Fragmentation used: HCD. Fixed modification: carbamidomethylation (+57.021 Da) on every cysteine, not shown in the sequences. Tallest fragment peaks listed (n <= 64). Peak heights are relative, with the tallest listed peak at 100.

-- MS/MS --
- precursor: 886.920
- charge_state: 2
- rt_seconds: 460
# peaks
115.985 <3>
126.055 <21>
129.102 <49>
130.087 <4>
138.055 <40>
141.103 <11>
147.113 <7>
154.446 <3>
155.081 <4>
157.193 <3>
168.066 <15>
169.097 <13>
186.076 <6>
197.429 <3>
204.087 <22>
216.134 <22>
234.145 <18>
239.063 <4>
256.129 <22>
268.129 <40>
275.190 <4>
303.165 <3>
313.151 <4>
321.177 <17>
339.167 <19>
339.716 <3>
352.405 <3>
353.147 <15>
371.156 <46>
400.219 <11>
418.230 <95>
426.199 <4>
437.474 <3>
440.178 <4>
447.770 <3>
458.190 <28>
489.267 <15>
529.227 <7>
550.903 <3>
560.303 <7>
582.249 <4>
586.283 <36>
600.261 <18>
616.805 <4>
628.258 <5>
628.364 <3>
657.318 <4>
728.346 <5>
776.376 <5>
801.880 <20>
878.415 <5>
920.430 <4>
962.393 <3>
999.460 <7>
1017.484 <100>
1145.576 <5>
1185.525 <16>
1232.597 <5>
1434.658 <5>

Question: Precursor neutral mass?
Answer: In daltons, 1771.825, from (m/z − 1.00728) × 2.

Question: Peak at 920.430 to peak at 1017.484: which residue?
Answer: It works out to 97.054, which fits proline (P) (residue mass 97.053).

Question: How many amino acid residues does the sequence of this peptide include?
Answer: A total of 19 residues.

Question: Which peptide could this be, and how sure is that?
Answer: (+42.01)-GAPASDSKPGSSEAAPSSK (confidence 0.99)

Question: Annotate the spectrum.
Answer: 147.113 y1, 234.145 y2, 321.177 y3, 418.230 y4, 489.267 y5, 560.303 y6, 776.376 y8, 920.430 y10, 1017.484 y11, 1145.576 y12, 1232.597 y13, 616.805 y13++, 1434.658 y15, 801.880 y17++, 268.129 b3, 339.167 b4, 426.199 b5, 628.258 b7, 129.102 y1-H2O, 130.087 y1-NH3, 216.134 y2-H2O, 303.165 y3-H2O, 400.219 y4-H2O, 600.261 a7, 878.415 parent-NH3++, 141.103 int(AP-CO), 155.081 int(PG), 169.097 int(AP), 256.129 int(PAS), 371.156 int(PASD), 458.190 int(PASDS), 529.227 int(PGSSEA), 586.283 int(PASDSK)

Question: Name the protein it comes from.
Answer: Brain acid soluble protein 1 (BASP1, P80723), residues 166 to 184.

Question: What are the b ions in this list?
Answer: b3, b4, b5 and b7.

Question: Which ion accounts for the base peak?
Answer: The m/z 1017.484 peak is y11, meaning the last 11 residues (PGSSEAAPSSK), charge 1+.